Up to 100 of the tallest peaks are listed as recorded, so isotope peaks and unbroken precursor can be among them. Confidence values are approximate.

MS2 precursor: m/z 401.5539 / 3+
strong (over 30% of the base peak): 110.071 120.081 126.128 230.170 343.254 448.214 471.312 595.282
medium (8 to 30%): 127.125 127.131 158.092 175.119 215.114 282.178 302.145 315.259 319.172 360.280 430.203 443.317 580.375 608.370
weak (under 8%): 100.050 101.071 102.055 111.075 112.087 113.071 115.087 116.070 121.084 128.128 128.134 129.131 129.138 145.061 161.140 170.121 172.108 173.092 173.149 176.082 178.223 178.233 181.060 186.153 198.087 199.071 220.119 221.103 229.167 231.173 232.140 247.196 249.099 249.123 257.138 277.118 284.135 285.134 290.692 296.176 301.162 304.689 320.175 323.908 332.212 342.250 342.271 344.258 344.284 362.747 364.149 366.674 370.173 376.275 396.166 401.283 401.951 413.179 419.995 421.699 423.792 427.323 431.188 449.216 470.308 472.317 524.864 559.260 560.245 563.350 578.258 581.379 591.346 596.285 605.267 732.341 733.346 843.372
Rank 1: [+229.1629]-LQHFESGR (confidence 0.99)
Mass error: -0.7 ppm | Matched intensity: 83%
Annotated peaks: 101.071 (imm(Q)), 102.055 (imm(E)), 110.071 (imm(H)), 111.075 (imm(H) 13C), 112.087 (imm(R-NH3)), 120.081 (imm(F)), 121.084 (imm(F) 13C), 126.128 (tag reporter), 127.125 (tag reporter), 127.131 (tag reporter), 128.128 (tag reporter), 128.134 (tag reporter), 129.131 (tag reporter), 129.138 (tag reporter), 145.061 (int. SG), 158.092 (y1-NH3), 175.119 (y1), 215.114 (y2-NH3), 230.170 (cleaved tag), 231.173 (cleaved tag 13C), 232.140 (y2), 249.123 (int. FE-CO), 257.138 (int. HF-CO), 277.118 (int. FE), 285.134 (int. HF), 296.176 (b3-NH3^2), 301.162 (y3-H2O), 302.145 (y3-NH3), 304.689 (b3^2), 315.259 (a1), 319.172 (y3), 320.175 (y3 13C), 343.254 (b1), 344.258 (b1 13C), 364.149 (int. FES), 366.674 (y6^2), 421.699 (y7-H2O^2), 430.203 (y4-H2O), 431.188 (y4-NH3), 443.317 (a2), 448.214 (y4), 449.216 (y4 13C), 471.312 (b2), 472.317 (b2 13C), 578.258 (y5-NH3), 580.375 (a3), 581.379 (a3 13C), 591.346 (b3-NH3), 595.282 (y5), 596.285 (y5 13C), 608.370 (b3), 732.341 (y6), 733.346 (y6 13C), 843.372 (y7-NH3)

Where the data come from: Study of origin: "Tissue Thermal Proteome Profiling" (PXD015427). The material is from Rattus norvegicus. The sample was digested using trypsin. Fragmentation: HCD; instrument: Q Exactive.